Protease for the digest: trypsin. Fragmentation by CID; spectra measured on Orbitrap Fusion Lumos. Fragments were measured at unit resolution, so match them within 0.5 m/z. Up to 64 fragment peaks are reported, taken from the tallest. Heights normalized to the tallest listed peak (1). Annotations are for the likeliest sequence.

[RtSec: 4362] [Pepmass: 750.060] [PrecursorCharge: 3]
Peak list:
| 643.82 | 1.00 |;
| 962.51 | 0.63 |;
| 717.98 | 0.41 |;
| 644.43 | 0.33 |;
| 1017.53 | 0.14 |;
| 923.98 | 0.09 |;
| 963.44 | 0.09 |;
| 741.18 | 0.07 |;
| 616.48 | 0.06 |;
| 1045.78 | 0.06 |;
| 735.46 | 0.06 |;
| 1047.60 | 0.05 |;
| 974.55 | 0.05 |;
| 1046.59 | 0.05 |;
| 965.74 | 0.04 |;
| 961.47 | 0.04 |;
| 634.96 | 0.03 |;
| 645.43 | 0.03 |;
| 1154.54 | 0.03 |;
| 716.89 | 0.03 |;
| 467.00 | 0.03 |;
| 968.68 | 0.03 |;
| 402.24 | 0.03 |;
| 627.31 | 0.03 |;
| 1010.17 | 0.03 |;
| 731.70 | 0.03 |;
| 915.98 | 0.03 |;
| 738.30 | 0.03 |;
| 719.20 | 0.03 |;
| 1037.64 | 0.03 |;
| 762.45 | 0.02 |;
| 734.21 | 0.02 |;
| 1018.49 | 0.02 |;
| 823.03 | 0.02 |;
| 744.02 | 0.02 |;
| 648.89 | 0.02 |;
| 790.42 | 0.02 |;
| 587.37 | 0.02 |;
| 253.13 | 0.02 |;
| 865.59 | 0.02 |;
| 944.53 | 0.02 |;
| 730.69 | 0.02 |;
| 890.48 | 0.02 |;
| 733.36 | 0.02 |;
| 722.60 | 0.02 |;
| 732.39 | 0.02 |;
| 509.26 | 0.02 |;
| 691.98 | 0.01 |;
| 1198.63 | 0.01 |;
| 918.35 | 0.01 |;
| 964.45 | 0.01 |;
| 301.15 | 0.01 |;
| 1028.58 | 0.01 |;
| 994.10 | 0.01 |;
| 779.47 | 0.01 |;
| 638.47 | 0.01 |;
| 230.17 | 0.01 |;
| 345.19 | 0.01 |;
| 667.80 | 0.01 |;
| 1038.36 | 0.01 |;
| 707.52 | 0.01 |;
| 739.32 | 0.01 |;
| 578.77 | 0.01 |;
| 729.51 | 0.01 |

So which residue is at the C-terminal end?
It is arginine (R).

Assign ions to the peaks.
y10 (1017.53), y12(2+) +IR (643.82), y18(2+) (923.98), y19(2+) +T (974.55), b2 +(tmt)-AT (402.24), b5 +PGA (627.31), b8 +YGD (962.51), b16(2+) (915.98), b19(2+) +VGS (1037.64), y12-H2O(2+) (634.96), a9 (1047.60), b8+i (963.44), y10+i (1018.49)

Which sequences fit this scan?
(tmt)-ATPGAYGDIRPSAASWVGSR
Certainty: confident
Other candidates: n/a

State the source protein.
LEM domain-containing protein 2 (LEMD2, Q8NC56), residues 99 to 118.